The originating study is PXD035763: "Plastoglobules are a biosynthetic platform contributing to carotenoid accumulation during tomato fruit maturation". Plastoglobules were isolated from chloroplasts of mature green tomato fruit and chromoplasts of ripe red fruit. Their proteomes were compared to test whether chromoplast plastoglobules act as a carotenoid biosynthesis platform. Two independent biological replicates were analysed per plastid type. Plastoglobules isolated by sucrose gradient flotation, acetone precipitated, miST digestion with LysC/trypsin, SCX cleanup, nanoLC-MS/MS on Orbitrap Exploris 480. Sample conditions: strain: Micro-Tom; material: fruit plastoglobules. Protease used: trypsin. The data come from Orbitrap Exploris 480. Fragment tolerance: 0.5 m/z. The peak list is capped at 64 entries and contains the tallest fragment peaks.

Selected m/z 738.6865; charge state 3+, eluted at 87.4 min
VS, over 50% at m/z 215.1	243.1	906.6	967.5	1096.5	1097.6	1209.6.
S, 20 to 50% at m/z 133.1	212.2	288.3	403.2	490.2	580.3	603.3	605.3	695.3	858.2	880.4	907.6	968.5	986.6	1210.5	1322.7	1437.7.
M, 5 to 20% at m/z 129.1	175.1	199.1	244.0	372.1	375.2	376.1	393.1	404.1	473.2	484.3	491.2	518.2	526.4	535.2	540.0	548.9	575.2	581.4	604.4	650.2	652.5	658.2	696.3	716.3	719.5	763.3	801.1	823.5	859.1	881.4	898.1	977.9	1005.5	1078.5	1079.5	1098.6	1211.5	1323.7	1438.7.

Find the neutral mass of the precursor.
The m/z less the proton mass (1.00728), all multiplied by 3, is 2213.038 Da.

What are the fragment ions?
906.6 is y_15^2, 1096.5 is y_9, 967.5 is y_8, 215.1 is a_2, 1209.6 is y_10, 1097.6 is y_9+i, 243.1 is b_2, 580.3 is y_4, 288.3 is y_2, 880.4 is y_7, 1210.5 is y_10+i, 1437.7 is y_12, 858.2 is y_14^2, 986.6 is y_16^2, 695.3 is y_5, 1322.7 is y_11, 403.2 is b_3, 968.5 is y_8+i, 605.3 is y_10^2, 1323.7 is y_11+i, 801.1 is y_13^2, 175.1 is y_1, 881.4 is y_7+i, 375.2 is a_3, 1078.5 is y_9-18, 1438.7 is y_12+i, 719.5 is y_12^2, 581.4 is y_4+i, 658.2 is y_16^3, 484.3 is y_8^2, 1079.5 is y_9-18+i, 1005.5 is b_8, 548.9 is y_9^2, 823.5 is y_6

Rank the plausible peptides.
#1 IEC[Carbamidomethyl]PNYDLIESGKDYEIR, high

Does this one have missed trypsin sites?
Missed sites: 1, after K13.

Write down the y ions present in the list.
y1, y2, y4, y5, y6, y7, y8, y9, y10, y11, y12, y13, y14, y15 and y16.